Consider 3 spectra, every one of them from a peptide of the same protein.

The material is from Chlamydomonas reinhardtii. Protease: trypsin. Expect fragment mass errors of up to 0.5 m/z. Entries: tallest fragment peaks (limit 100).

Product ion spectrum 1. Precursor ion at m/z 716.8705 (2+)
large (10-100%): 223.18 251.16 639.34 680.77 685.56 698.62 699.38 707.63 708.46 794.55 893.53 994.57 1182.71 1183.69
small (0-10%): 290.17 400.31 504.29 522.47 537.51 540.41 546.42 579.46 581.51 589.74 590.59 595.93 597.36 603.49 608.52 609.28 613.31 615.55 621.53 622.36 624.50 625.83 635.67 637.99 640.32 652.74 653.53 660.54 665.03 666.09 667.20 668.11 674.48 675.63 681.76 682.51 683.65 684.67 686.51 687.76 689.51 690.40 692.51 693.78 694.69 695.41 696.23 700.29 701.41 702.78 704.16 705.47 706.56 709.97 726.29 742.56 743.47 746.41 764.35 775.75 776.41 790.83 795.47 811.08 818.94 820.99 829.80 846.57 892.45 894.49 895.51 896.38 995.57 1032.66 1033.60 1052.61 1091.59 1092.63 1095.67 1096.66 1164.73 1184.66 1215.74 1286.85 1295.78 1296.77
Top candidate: HISTTVSPTQYAK, confident
Fragment annotation: 707.63 y6; 794.55 y7; 893.53 y8; 994.57 y9; 1095.67 y10; 1182.71 y11; 1295.78 y12; 251.16 b2; 540.41 b5; 639.34 b6; 1052.61 b10; 1215.74 b11; 1286.85 b12; 689.51 y6-H2O; 690.40 y6-NH3; 776.41 y7-H2O; 1164.73 y11-H2O; 522.47 b5-H2O; 621.53 b6-H2O; 223.18 a2; 622.36 b6-H2O+i; 640.32 b6+i; 894.49 y8+i; 995.57 y9+i; 1096.66 y10+i; 1183.69 y11+i; 1296.77 y12+i

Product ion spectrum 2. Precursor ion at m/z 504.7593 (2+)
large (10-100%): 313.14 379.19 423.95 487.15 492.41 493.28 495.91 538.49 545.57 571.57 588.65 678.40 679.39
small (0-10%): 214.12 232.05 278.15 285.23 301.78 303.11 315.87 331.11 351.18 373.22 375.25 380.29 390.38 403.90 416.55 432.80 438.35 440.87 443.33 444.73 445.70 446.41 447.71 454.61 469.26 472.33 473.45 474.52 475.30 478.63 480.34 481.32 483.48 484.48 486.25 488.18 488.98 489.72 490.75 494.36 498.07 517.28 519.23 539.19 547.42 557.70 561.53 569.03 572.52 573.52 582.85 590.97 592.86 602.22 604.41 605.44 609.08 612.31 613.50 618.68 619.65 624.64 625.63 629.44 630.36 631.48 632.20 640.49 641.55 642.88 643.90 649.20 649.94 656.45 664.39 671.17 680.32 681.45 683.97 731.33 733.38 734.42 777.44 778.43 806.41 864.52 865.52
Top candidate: SGSVWITMK, confident
Fragment annotation: 278.15 y2; 379.19 y3; 492.41 y4; 678.40 y5; 777.44 y6; 864.52 y7; 232.05 b3; 517.28 b5; 630.36 b6; 731.33 b7; 475.30 y4-NH3; 423.95 y7-H2O²⁺; 214.12 b3-H2O; 313.14 b4-H2O; 612.31 b6-H2O; 495.91 parent-H2O²⁺; 380.29 y3+i; 679.39 y5+i; 778.43 y6+i; 865.52 y7+i

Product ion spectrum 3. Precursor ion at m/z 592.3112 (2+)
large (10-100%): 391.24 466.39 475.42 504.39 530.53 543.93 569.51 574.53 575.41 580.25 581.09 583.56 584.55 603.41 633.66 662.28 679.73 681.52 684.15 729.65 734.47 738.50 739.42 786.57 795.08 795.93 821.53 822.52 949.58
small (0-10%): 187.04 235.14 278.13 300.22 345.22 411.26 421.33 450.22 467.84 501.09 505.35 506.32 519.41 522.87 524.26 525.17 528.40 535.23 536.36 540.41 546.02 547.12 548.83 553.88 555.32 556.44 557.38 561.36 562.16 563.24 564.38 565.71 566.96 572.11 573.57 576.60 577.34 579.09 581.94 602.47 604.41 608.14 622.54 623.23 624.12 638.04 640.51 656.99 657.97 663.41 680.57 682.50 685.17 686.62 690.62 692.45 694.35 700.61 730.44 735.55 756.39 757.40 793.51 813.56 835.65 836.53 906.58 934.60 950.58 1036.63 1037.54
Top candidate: FSQSMVIIMK, confident
Fragment annotation: 278.13 y2; 391.24 y3; 504.39 y4; 603.41 y5; 734.47 y6; 821.53 y7; 949.58 y8; 475.42 y8²⁺; 1036.63 y9; 235.14 b2; 450.22 b4; 793.51 b7; 906.58 b8; 1037.54 b9; 466.39 y8-H2O²⁺; 345.22 b3-H2O; 662.28 b6-H2O; 583.56 parent-H2O²⁺; 505.35 y4+i; 604.41 y5+i; 735.55 y6+i; 822.52 y7+i; 950.58 y8+i

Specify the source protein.
Signal recognition particle 14 kDa protein (CHLRE_01g031200v5, A8HQJ8).

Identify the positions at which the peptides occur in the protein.
SGSVWITMK (22-30), HISTTVSPTQYAK (60-72), FSQSMVIIMK (73-82).

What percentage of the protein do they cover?
The coverage comes to 32 of 98 residues, or 33%.